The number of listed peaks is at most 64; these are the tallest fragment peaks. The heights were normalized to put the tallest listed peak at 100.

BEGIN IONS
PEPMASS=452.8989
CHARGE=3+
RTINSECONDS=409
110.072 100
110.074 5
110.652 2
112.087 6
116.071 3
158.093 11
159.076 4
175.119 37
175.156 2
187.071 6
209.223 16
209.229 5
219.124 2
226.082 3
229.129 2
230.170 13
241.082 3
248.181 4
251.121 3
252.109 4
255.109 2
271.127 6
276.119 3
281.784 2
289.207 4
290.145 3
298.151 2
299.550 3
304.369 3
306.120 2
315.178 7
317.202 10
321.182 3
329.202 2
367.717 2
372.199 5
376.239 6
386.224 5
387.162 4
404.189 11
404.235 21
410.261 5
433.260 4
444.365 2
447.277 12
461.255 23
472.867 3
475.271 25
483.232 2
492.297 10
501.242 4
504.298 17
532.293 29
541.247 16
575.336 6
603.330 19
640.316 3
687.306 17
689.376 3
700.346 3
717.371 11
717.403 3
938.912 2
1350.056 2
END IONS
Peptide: (tmt)-SSAQNVHNDR, probability 99%
Modifications: a TMT 6/10/11-plex tag on the N-terminus; Formula: C51[13C]4H90N19[15N]O20; Monoisotopic mass: 1355.6745 Da; Matched intensity: 61%; From protein: Katanin p60 ATPase-containing subunit A1 (KATNA1, O75449); Protein's organism: Homo sapiens; Order taken from the database: none
Interpreted peaks: 110.072 H immonium, 112.087 R-NH3 immonium, 158.093 y1-NH3, 159.076 internal-SA, 175.119 y1, 230.170 cleaved tag, 252.109 internal-HN, 271.127 y4++, 289.207 a1, 290.145 y2, 317.202 b1, 376.239 a2, 386.224 b2-H2O, 387.162 y3-NH3, 404.189 y3, 404.235 b2, 447.277 a3, 475.271 b3, 541.247 y4, 575.336 a4, 603.330 b4, 640.316 y5, 689.376 a5, 700.346 b5-NH3, 717.371 b5

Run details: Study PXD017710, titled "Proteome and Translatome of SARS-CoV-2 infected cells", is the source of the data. The sample was taken from Homo sapiens. The peptides result from digestion with trypsin. Which instrument and fragmentation? Q Exactive HF and HCD.